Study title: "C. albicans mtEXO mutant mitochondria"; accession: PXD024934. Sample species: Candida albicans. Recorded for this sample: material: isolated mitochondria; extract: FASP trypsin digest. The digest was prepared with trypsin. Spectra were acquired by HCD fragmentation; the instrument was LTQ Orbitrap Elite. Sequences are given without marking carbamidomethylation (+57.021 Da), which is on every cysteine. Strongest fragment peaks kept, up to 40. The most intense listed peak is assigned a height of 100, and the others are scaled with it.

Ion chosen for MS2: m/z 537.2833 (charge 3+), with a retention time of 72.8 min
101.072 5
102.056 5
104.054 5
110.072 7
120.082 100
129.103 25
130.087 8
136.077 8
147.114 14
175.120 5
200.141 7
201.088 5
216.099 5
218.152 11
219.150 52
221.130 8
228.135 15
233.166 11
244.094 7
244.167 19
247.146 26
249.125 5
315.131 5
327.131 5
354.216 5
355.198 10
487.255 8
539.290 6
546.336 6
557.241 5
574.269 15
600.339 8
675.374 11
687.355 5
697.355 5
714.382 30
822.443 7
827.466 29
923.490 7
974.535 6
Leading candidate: KMDQALTFENTIAK [highly likely]
Elemental formula: C70H116N18O23S | Explained intensity: 45% | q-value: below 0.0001 | Source protein: Uridylate kinase (URA6, Q59KZ3) | Residues: 182-195 | Precursor neutral mass: 1608.828 Da | Order not shown by the fragments: K1-A5, E9-I12
Ion assignments: 120.082 [F immonium], 129.103 [y1-H2O], 574.269 [b5], 147.114 [y1], 218.152 [y2], 675.374 [y6], 130.087 [y1-NH3], 822.443 [y7], 200.141 [y2-H2O], 923.490 [y8], 315.131 [internal-DQA], 557.241 [b5-NH3], 101.072 [Q immonium], 104.054 [M immonium], 102.056 [E immonium], 687.355 [b6]
Looks chimeric with: VFINLDQPK (2+, m/z 537.31): 244.167 [y2], 247.146 [b2], 487.255 [y4], 600.339 [y5], 714.382 [y6], 827.466 [y7], 974.535 [y8]